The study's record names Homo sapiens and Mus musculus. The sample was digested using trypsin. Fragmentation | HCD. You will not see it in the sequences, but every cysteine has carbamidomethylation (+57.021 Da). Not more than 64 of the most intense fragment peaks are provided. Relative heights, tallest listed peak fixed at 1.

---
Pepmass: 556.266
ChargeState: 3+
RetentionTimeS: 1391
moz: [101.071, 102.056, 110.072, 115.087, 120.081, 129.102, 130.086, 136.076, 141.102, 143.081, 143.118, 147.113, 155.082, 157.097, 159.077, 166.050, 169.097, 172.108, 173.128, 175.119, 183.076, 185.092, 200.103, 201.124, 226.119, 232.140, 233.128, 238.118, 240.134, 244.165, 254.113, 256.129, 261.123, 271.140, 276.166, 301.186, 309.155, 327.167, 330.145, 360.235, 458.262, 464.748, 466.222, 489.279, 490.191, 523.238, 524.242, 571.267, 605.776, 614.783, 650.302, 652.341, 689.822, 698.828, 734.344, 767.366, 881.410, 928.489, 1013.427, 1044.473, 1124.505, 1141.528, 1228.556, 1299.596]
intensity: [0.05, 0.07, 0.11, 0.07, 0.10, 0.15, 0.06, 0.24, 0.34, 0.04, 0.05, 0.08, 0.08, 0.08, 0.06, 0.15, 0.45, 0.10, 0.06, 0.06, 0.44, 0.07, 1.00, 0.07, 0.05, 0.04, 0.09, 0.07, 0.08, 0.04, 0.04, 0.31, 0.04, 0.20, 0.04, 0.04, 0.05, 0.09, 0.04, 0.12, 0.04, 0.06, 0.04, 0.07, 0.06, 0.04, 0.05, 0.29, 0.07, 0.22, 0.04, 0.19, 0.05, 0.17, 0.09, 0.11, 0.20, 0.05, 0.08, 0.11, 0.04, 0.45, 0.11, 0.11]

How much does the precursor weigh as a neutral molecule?
Multiplying (m/z − 1.00728) by 3 gives a neutral mass of 1665.776 Da.

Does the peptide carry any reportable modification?
No.

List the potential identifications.
1) AQAPASPYNDYEGRK, probability 0.99

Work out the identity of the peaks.
101.071	imm. Q
102.056	imm. E
129.102	y1-H2O
130.086	y1-NH3
136.076	imm. Y
141.102	internal AP-CO
147.113	y1
157.097	internal SP-CO
159.077	internal AS
169.097	internal AP
172.108	a2
183.076	b2-NH3
185.092	internal SP
200.103	b2
233.128	internal PY-CO
238.118	internal PAS-H2O
240.134	internal APA
254.113	b3-NH3
256.129	internal PAS
261.123	internal PY
271.140	b3
327.167	internal APAS
360.235	y3
466.222	y12+++
489.279	y4
490.191	internal PYND
571.267	y9++
605.776	y10-H2O++
614.783	y10++
650.302	y11++
652.341	y5
689.822	y12-H2O++
698.828	y12++
734.344	y13++
767.366	y6
881.410	y7
1044.473	y8
1124.505	y9-NH3
1141.528	y9
1228.556	y10
1299.596	y11